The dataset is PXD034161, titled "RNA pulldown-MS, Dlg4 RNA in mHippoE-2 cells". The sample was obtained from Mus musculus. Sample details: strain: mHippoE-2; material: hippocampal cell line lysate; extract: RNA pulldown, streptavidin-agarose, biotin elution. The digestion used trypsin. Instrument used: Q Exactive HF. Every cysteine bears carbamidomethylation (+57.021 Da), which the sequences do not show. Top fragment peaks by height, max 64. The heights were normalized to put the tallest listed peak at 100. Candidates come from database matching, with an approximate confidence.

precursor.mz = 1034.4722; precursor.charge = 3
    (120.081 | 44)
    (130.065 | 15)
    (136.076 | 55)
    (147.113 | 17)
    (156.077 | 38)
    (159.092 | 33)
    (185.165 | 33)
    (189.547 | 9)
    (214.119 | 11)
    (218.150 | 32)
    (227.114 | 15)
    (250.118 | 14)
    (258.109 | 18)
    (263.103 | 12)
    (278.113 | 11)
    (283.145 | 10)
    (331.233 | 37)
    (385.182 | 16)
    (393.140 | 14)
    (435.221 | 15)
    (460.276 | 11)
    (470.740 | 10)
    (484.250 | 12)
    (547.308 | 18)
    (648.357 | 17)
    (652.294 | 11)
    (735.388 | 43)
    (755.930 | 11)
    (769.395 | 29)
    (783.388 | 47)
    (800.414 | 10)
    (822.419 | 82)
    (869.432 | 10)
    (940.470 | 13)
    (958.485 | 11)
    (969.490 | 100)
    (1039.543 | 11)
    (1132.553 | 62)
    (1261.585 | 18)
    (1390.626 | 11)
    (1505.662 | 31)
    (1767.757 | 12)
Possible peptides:
  QETLTNISAVNYDFDEEYFSSTSELAK, probability 99%
Molecular formula: C136H201N31O52 | Monoisotopic mass: 3100.4037 Da | Error: -2.9 ppm | Backbone bonds with an ion: 17 of 26 | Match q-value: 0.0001 | Species: Mus musculus | Measured neutral mass: 3100.395 Da | Order not fixed by the main ion series: Q1-E2, T3-I7, S8-A9, V10-Y12, D13-F14
Fragment ions: 120.08 -> imm F, 136.08 -> imm Y, 147.11 -> y(1), 214.12 -> internal VN, 218.15 -> y(2), 250.12 -> internal NY-CO, 258.11 -> b(2), 263.10 -> internal DF, 278.11 -> internal NY, 331.23 -> y(3), 393.14 -> internal NYD, 460.28 -> y(4), 547.31 -> y(5), 648.36 -> y(6), 735.39 -> y(7), 783.39 -> b(7)-NH3, 800.41 -> b(7), 822.42 -> y(8), 869.43 -> b(8)-H2O, 940.47 -> b(9)-H2O, 958.49 -> b(9), 969.49 -> y(9), 1039.54 -> b(10)-H2O, 1132.55 -> y(10), 1261.59 -> y(11), 1390.63 -> y(12), 1505.66 -> y(13), 1767.76 -> y(15)